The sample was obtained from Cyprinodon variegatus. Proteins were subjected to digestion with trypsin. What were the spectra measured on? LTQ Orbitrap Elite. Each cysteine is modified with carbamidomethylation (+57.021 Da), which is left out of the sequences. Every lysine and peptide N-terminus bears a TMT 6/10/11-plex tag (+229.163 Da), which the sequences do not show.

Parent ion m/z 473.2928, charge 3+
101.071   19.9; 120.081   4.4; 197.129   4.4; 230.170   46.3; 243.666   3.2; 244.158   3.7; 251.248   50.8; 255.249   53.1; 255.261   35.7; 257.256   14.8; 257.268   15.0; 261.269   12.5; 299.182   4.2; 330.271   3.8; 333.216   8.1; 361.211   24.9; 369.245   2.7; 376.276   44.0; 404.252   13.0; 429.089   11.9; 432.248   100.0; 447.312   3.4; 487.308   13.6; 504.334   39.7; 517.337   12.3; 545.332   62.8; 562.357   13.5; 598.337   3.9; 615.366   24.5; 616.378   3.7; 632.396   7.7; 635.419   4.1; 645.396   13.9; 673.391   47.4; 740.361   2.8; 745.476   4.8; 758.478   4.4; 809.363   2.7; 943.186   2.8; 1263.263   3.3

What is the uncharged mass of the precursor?
1416.857 Da, obtained as 3 × (m/z − 1.00728).

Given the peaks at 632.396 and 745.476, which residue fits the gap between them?
A gap of 113.080 fits leucine or isoleucine (L/I), residue mass 113.084.

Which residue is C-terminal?
K (lysine).

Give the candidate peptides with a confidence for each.
MALQLQQK
Conf.: high
Other candidates: none

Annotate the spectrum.
101.071 imm Q, 230.170 tag ion, 244.158 y2-NH3++, 333.216 a1, 361.211 b1, 376.276 y1, 404.252 a2, 432.248 b2, 487.308 y2-NH3, 504.334 y2, 517.337 a3, 545.332 b3, 615.366 y3-NH3, 632.396 y3, 645.396 a4, 673.391 b4, 745.476 y4

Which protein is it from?
Fibrinogen gamma chain (A0A3Q2FUE5), residues 147 to 154.

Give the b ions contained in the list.
b1, b2, b3 and b4.

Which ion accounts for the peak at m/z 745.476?
The signal at m/z 745.476 is annotated y4: the last 4 residues (LQQK), charge 1+.